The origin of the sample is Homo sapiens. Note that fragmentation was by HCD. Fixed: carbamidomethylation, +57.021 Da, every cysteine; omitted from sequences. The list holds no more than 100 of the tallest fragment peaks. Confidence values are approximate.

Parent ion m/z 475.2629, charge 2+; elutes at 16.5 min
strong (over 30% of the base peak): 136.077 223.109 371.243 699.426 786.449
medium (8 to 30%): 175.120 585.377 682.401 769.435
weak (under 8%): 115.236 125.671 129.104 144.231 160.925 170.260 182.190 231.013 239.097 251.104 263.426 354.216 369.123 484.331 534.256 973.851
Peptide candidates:
1. YSNTLPVR [confident]
Mods: none
Chemical formula: C42H68N12O13
Precursor error: +8.8 ppm
Share of listed intensity explained: 80%
Source protein: BAR/IMD domain-containing adapter protein 2 (BAIAP2, Q9UQB8)
Position in protein: 337-344
Observed mass: 948.511 Da
Order taken from the database: P6-V7
Assigned peaks: {"175.120": "y1+", "371.243": "y3+", "484.331": "y4+", "585.377": "y5+", "699.426": "y6+", "786.449": "y7+", "251.104": "b2+", "354.216": "y3-NH3+", "682.401": "y6-NH3+", "223.109": "a2+", "136.077": "immonium Y"}